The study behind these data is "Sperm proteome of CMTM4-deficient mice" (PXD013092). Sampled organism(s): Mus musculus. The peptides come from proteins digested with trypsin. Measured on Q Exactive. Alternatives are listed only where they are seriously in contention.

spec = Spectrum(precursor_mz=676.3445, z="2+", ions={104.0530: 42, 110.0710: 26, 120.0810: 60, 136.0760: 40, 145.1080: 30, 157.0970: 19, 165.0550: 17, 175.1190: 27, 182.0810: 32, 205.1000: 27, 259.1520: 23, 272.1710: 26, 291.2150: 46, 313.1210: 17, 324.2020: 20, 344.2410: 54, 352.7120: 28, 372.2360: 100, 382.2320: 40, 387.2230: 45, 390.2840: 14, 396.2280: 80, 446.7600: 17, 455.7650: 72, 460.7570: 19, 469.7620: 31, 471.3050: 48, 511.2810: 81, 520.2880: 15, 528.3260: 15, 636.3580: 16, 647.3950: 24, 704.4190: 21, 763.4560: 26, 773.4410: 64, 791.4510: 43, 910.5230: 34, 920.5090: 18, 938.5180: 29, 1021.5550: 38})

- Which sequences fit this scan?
  * [+144.1021]-K[+144.1021]TEGSFTMY	99%

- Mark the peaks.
  immonium M 104.0530; immonium F 120.0810; immonium Y 136.0760; intact tag 145.1080; y1 182.0810; y2 313.1210; b4^2+ 352.7120; b5-18^2+ 387.2230; b5^2+ 396.2280; b6-18^2+ 460.7570; b6^2+ 469.7620; b7-18^2+ 511.2810; b7^2+ 520.2880; b3 647.3950; b4 704.4190; a5 763.4560; b5-18 773.4410; b5 791.4510; a6 910.5230; b6-18 920.5090; b6 938.5180; b7-18 1021.5550

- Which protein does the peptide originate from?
  Neutrophil gelatinase-associated lipocalin (Lcn2, P11672), residues 64 to 72 (not unique: other genes encoding it, 1).